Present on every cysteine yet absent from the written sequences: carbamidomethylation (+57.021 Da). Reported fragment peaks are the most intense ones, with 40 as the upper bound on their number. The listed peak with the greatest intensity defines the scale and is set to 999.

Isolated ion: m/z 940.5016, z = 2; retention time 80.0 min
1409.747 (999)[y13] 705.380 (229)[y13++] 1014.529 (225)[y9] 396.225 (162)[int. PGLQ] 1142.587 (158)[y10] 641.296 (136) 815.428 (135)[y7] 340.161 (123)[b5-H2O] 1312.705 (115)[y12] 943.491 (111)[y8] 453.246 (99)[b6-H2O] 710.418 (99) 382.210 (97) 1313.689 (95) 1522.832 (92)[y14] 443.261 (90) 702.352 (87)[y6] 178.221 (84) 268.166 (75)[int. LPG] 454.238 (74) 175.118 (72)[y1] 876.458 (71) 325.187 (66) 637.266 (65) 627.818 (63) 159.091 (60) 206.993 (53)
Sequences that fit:
  AAAGSLPGLQAQLAQAEQR | 0.99
Elemental formula: C79H134N26O27; Calculated monoisotopic mass: 1878.9912 Da; Precursor error: -1.3 ppm; Bond coverage: 9 of 18; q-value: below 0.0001; Protein match: FYVE and coiled-coil domain-containing protein 1 (FYCO1, Q9BQS8); Location: 970-988; Precursor neutral mass: 1878.989 Da; Order taken from the database: A1-S5, G8-L9, A14-Q18

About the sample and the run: Species of origin: Homo sapiens. Sample conditions: material: retinal pigment epithelium, organelle-enriched fraction; clinical group: no AMD (Minnesota Grading System stage 1). Protease for the digest: trypsin. Mass spectrometer: Orbitrap Fusion Lumos.